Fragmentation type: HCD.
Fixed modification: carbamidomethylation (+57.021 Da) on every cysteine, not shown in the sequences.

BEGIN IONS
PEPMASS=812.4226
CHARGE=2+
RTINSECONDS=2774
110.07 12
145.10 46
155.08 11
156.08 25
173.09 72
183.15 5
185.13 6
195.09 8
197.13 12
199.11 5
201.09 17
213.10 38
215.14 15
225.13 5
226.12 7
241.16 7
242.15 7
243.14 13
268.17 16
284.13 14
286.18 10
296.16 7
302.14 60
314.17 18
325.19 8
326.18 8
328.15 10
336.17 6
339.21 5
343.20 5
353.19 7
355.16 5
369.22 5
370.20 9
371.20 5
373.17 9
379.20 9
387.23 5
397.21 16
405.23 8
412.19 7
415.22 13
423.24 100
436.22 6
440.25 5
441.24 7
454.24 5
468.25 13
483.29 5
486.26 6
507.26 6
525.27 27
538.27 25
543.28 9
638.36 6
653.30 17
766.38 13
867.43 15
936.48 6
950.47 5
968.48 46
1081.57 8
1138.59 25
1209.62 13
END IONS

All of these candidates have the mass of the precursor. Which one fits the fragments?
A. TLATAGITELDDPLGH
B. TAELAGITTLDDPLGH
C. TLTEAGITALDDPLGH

Result: B, TAELAGITTLDDPLGH. Tally of matched b and y ions: 10 for A, 17 for B and 8 for C.

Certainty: 99%
Fragment assignments:
156.08  y1
213.10  y2
326.18  y3
423.24  y4
538.27  y5
653.30  y6
766.38  y7
867.43  y8
968.48  y9
1081.57  y10
1138.59  y11
1209.62  y12
173.09  b2
302.14  b3
415.22  b4
486.26  b5
543.28  b6
195.09  y2-H2O
405.23  y4-H2O
950.47  y9-H2O
155.08  b2-H2O
284.13  b3-H2O
397.21  b4-H2O
468.25  b5-H2O
525.27  b6-H2O
638.36  b7-H2O
145.10  a2
387.23  a4
185.13  int. LA
197.13  int. IT-H2O
201.09  int. AE
215.14  int. IT
225.13  int. EL-H2O
242.15  int. LAG
243.14  int. EL
268.17  int. PLG
296.16  int. AEL-H2O
314.17  int. AEL
343.20  int. AGIT
371.20  int. ELAG
110.07  Imm-H